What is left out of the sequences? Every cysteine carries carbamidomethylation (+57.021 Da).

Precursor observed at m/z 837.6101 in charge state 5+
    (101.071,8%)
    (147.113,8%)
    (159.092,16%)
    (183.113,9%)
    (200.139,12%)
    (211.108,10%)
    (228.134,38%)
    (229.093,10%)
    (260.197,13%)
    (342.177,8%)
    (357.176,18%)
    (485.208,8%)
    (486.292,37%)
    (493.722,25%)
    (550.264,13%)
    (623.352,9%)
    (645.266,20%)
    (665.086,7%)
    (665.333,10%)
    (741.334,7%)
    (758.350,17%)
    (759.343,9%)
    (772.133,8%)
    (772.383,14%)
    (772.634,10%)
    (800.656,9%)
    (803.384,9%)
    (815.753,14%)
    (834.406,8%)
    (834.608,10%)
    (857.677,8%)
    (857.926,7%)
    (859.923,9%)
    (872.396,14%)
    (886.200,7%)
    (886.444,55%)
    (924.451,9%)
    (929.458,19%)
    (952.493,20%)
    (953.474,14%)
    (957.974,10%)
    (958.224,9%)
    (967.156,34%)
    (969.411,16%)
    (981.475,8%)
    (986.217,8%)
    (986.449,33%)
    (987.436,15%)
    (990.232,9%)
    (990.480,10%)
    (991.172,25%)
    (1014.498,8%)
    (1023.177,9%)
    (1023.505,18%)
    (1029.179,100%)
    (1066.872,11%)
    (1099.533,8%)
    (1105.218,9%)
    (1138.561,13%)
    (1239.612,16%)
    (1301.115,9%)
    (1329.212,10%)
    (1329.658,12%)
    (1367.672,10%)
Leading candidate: LNECQLNNLNALEPDHR[Deamidated]VESEGGLIQTWNSQHPELK
Chance of being right: 0.55
Next best: LNECQLNNLNALEPDHRVESEGGLIQTWNSQHPELK picked at isotope +1 [0.05]; LNECQLNNLN[Deamidated]ALEPDHRVESEGGLIQTWNSQHPELK [0.05]
Neutral mass: 4183.014 Da
Fragment matches (top candidate):
147.113 y1
260.197 y2
486.292 y4
623.352 y5
952.493 y8
1138.561 y9
1239.612 y10
1367.672 y11
1329.658 y23++
991.172 y26+++
1029.179 y27+++
1066.872 y28+++
228.134 b2
357.176 b3
645.266 b5
758.350 b6
872.396 b7
986.449 b8
1099.533 b9
953.474 y17-H2O++
211.108 b2-NH3
741.334 b6-NH3
969.411 b8-NH3
200.139 a2
229.093 internal-NN
342.177 internal-LNN
101.071 imm(Q)
159.092 imm(W)

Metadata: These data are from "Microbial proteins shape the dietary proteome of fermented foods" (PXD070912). Sample details: material: tempeh; extract: SDS lysate, S-Trap tryptic peptides. Cleavage enzyme: trypsin. Run on Orbitrap Exploris 480, fragmented with HCD.